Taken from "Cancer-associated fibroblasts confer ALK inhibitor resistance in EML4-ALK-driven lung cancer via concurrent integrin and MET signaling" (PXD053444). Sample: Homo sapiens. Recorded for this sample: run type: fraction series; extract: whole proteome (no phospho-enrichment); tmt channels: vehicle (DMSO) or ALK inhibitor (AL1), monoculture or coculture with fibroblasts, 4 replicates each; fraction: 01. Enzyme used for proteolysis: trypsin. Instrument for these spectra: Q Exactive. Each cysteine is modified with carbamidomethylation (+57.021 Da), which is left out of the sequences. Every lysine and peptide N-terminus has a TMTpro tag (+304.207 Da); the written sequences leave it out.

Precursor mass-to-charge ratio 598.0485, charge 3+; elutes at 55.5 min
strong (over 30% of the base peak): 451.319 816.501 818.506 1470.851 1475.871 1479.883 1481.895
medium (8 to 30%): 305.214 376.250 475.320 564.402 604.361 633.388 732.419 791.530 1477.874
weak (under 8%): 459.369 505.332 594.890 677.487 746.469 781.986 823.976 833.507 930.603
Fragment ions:
m/z 305.21: intact tag
m/z 376.25: b(1)
m/z 451.32: y(1)
m/z 475.32: b(2)
m/z 564.40: y(2)
m/z 594.89: y(7)(2+)
m/z 604.36: b(3)
m/z 677.49: y(3)
m/z 732.42: b(4)
m/z 791.53: y(4)
m/z 930.60: y(5)-17
Candidate peptides:
* AVEQIRNILK (confidence 99%)
Modified residues: only the fixed ones
Calculated monoisotopic mass: 1791.1227 Da
Explained intensity: 27%
Backbone bonds with an ion: 8 of 9
From protein: Splicing factor 1 (SF1, Q15637)
Protein positions: 218-227
Taxon: Homo sapiens
Neutral mass: 1791.124 Da